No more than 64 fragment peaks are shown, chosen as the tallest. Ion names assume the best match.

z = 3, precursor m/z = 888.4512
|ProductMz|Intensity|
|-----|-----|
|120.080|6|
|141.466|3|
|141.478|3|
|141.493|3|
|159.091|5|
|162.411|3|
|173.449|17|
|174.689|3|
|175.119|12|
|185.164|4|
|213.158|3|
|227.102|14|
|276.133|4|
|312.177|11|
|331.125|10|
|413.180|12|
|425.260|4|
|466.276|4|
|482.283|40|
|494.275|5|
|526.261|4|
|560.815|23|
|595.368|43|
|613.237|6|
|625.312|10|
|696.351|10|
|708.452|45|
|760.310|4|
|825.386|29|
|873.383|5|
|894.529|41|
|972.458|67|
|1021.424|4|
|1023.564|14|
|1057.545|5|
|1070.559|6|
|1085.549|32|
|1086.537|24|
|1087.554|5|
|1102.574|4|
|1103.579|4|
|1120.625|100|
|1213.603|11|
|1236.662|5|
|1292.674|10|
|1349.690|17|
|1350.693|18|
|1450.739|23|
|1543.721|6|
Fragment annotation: 120.080 [immonium F], 159.091 [immonium W], 175.119 [y1], 185.164 [a2], 213.158 [b2], 227.102 [internal-PE], 312.177 [y2], 331.125 [internal-TGGD], 413.180 [internal-PEW], 425.260 [y3], 466.276 [a5], 482.283 [y4], 494.275 [b5], 560.815 [y9^2+], 595.368 [y5], 625.312 [b6], 696.351 [b7], 708.452 [y6], 825.386 [b8], 894.529 [y7], 972.458 [b9], 1023.564 [y8], 1057.545 [a10], 1085.549 [b10], 1120.625 [y9], 1213.603 [b11], 1292.674 [y11], 1349.690 [y12], 1350.693 [y12 iso1], 1450.739 [y13], 1543.721 [b15]
Matches: {"LVGSHMAEFLQTGGDPEWLLGLHR": "99%"}
Monoisotopic mass: 2662.3326 Da | Share of listed intensity explained: 85% | Bonds covered: 19 of 23 | Protein: Sestrin-2 (SESN2, P58004) | Location: 128-151 | Taxon: Homo sapiens | Observed mass: 2662.332 Da | Peptide ends: one end was not made by the enzyme

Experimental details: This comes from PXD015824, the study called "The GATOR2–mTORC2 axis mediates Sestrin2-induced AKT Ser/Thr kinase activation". The sample was prepared from Homo sapiens. Recorded for this sample: strain: HepG2; material: cell lysate; extract: anti-Flag pull-down; time: 24 h after adenovirus. The protease here was trypsin. Spectra from Orbitrap Fusion, fragmentation method HCD.